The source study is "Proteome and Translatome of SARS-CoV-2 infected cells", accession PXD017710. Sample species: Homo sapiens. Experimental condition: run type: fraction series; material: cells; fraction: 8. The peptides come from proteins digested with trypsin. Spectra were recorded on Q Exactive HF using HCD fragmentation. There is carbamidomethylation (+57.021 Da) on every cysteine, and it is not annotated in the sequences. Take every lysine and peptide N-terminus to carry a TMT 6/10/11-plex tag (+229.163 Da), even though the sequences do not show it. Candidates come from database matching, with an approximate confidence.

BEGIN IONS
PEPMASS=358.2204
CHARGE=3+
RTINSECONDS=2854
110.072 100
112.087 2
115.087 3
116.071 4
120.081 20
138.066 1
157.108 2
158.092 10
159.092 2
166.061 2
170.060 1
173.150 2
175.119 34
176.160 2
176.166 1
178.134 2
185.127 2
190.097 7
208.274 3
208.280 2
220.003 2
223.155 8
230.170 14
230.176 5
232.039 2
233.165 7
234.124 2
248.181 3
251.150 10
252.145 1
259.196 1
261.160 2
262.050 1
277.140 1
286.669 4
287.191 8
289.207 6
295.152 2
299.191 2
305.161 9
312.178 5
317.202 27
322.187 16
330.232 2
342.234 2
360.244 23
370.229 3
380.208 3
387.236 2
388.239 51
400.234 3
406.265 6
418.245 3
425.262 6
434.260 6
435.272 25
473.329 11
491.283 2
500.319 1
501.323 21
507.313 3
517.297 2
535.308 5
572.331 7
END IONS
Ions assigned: 175.119 -> y1; 322.187 -> y2; 435.272 -> y3; 572.331 -> y4; 286.669 -> y4++; 317.202 -> b1; 388.239 -> b2; 501.323 -> b3; 157.108 -> y1-H2O; 158.092 -> y1-NH3; 305.161 -> y2-NH3; 418.245 -> y3-NH3; 370.229 -> b2-H2O; 289.207 -> a1; 360.244 -> a2; 473.329 -> a3; 185.127 -> AL internal; 223.155 -> LH-CO internal; 233.165 -> LF-CO internal; 251.150 -> LH internal; 261.160 -> LF internal; 110.072 -> immonium H; 112.087 -> immonium R-NH3; 120.081 -> immonium F; 230.170 -> whole tag
Sequence: SALHLFR (moderate) / GTIHLFR (very low)